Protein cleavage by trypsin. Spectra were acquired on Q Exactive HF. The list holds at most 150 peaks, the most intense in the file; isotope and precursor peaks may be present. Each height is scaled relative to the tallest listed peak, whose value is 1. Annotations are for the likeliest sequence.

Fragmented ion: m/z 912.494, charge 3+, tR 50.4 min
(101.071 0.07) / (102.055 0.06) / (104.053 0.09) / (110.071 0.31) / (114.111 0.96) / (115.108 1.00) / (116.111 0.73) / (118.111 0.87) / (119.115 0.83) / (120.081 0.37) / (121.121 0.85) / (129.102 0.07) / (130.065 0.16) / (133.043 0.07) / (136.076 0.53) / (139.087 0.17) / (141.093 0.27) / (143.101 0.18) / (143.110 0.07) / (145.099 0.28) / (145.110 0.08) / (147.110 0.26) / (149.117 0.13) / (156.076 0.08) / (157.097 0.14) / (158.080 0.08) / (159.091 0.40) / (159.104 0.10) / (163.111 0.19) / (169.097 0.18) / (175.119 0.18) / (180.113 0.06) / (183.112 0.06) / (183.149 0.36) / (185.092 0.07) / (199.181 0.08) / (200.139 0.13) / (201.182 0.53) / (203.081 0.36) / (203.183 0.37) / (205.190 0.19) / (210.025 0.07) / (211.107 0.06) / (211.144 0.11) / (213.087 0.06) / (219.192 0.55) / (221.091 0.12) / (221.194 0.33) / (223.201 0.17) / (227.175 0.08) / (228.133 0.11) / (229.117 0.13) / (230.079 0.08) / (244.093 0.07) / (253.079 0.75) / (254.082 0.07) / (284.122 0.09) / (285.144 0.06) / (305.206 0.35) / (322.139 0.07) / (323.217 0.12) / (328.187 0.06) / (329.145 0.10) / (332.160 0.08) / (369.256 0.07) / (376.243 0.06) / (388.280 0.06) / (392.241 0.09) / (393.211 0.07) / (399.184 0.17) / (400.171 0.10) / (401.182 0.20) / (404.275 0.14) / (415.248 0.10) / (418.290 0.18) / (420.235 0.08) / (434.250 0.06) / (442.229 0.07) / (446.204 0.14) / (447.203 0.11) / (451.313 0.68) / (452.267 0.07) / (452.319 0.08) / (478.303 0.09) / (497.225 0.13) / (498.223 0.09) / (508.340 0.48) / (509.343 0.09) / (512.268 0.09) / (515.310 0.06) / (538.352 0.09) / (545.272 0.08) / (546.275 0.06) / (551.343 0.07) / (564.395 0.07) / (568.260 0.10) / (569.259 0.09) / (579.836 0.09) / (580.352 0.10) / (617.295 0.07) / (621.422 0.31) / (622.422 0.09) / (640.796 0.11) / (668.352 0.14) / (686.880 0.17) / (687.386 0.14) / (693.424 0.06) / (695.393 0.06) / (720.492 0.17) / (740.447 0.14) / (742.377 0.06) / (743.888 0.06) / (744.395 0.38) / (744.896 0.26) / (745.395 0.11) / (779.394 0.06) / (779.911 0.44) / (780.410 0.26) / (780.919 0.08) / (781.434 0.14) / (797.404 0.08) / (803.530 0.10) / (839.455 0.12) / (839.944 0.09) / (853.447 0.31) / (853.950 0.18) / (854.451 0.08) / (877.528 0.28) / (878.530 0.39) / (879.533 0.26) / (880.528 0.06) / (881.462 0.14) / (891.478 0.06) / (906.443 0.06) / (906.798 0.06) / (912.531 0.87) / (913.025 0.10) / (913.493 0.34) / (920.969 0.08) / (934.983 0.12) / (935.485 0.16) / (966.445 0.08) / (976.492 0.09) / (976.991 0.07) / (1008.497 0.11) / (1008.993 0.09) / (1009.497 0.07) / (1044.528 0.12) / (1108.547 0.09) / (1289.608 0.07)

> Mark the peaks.
115.11 (tag reporter), 114.11 (tag reporter), 118.11 (tag reporter), 121.12 (tag reporter), 119.12 (tag reporter), 116.11 (tag reporter), 451.31 (y1), 136.08 (Y immonium), 508.34 (y2), 779.91 (b8++), 744.40 (b7++), 853.45 (b9++), 621.42 (y3), 744.90 (b7++ isotope), 780.41 (b8++ isotope), 853.95 (b9++ isotope), 720.49 (y4), 686.88 (b6++), 935.49 (b10++ isotope), 687.39 (b6++ isotope), 934.98 (b10++), 1008.50 (b11++), 745.40 (b7++ 2nd isotope), 803.53 (y5-CH4SO), 622.42 (y3 isotope), 509.34 (y2 isotope), 579.84 (b4++), 1008.99 (b11++ isotope), 104.05 (M immonium), 780.92 (b8++ 2nd isotope), 452.32 (y1 isotope), 854.45 (b9++ 2nd isotope), 1009.50 (b11++ 2nd isotope), 369.26 (b1++), 102.06 (E immonium), 515.31 (b3++)

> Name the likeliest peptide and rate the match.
{"[+304.2054]-K[+304.2054]YEEVDDAFYM[+15.9949]VIGK[+304.2054]": "confident, 99%"}

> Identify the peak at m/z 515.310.
Peak m/z 515.310 -> b3++: the first 3 residues (KYE), charge 2+.

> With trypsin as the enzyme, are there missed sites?
No cut occurred after K1, so the count is 1.